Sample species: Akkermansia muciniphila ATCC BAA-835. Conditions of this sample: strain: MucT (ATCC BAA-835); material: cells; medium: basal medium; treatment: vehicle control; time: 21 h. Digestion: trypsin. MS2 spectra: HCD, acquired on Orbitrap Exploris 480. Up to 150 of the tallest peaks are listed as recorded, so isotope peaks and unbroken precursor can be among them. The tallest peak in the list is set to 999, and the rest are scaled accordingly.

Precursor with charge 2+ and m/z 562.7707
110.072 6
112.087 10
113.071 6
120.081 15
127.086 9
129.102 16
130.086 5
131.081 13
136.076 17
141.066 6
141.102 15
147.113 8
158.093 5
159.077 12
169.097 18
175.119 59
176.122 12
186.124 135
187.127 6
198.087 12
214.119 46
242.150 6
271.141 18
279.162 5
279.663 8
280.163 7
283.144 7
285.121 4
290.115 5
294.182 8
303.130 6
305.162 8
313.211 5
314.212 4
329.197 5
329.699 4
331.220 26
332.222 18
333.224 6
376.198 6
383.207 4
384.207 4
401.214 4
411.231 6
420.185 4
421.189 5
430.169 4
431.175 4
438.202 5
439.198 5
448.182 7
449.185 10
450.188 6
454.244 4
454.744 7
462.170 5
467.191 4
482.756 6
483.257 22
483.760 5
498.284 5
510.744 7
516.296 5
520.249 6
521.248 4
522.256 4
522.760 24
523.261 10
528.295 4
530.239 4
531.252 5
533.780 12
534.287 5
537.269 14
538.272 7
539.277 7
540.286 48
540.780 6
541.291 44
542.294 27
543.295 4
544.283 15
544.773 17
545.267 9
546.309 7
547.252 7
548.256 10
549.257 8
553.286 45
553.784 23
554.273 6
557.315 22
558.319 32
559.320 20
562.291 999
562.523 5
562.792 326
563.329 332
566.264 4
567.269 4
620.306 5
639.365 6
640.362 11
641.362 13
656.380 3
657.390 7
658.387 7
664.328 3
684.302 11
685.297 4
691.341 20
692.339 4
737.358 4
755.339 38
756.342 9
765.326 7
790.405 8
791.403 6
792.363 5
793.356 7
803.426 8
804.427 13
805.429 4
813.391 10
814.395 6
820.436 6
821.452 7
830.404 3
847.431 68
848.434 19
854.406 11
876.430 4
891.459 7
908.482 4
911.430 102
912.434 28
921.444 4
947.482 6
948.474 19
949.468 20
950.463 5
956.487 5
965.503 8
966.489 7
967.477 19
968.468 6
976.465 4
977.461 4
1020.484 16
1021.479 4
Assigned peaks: 120.081 imm. F, 129.102 y1-H2O, 130.086 y1-NH3, 147.113 y1, 186.124 a2, 187.127 a2 M+1, 214.119 b2, 271.141 b3, 294.182 y2, 537.269 y4, 538.272 y4 M+1, 620.306 y5-CH4SO, 684.302 y5, 691.341 y6-CH4SO, 692.339 y6-CH4SO M+1, 755.339 y6, 756.342 y6 M+1, 790.405 y7-CH4SO, 791.403 y7-CH4SO M+1, 847.431 y8-CH4SO, 848.434 y8-CH4SO M+1, 854.406 y7, 911.430 y8, 912.434 y8 M+1
Sequence: NVGVAM[Oxidation]NEFK
Reliability: high, 90%
Runners-up: none in contention
Elemental formula: C48H77N13O16S; Bond coverage: 7 of 9; Protein: Prepilin-type N-terminal cleavage/methylation domain-containing protein (Amuc_0394, B2UNC1); Order not fixed by the main ion series: N1-V2, N7-E8